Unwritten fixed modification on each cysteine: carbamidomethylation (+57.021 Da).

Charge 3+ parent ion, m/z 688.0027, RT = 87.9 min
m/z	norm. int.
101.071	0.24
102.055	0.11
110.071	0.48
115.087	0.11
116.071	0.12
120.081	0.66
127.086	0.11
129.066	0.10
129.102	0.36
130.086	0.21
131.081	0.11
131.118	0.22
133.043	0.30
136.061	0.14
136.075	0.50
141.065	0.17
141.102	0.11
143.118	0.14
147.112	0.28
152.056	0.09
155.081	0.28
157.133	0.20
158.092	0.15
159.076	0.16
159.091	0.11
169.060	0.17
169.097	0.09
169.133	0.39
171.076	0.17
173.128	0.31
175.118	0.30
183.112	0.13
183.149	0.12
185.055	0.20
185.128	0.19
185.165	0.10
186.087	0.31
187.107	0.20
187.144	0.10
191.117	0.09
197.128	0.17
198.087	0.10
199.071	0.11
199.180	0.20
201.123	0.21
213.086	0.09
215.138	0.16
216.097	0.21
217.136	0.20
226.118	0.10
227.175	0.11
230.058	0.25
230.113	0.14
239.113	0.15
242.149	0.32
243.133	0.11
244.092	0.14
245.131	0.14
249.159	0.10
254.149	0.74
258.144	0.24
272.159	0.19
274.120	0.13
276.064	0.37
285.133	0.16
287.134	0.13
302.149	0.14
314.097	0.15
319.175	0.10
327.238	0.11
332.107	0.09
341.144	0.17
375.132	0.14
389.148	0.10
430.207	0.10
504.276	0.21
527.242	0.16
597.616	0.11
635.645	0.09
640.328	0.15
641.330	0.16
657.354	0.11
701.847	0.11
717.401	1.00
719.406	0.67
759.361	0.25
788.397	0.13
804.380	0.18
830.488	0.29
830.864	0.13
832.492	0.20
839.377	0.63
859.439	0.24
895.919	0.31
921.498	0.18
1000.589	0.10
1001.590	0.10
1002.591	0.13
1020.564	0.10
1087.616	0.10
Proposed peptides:
1. ASLLCDVDDTLAFHTQQK [99%]
Modifications: only the fixed ones
Chemical formula: C88H140N24O31S
Calculated mass: 2060.9837 Da
Precursor mass error: +1.2 ppm
Matched intensity: 34%
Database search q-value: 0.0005
Protein's organism: Brugia malayi
Peak assignments: {"147.11": "y1", "504.28": "y4", "641.33": "y5", "788.40": "y6", "859.44": "y7", "701.85": "y12^2", "839.38": "y14^2", "895.92": "y15^2", "597.62": "y15^3", "159.08": "b2", "272.16": "b3", "759.36": "b7", "129.10": "y1-18", "130.09": "y1-17", "258.14": "y2-17", "830.86": "y14-17^2", "141.07": "b2-18", "254.15": "b3-18", "131.08": "a2", "314.10": "internal DDT-18", "332.11": "internal DDT", "375.13": "internal CDV", "389.15": "internal LCD", "101.07": "imm(Q)", "110.07": "imm(H)", "120.08": "imm(F)", "133.04": "imm(C(cam))"}

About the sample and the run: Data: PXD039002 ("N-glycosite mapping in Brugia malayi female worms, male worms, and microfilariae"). The sample originates from Brugia malayi. Experimental condition: material: microfilariae; time: microfilariae; treatment: PNGase F deglycosylation in 18O water; extract: total tryptic peptides (no enrichment). Proteolysis: trypsin. Mass spectrometer Q Exactive, fragmentation HCD.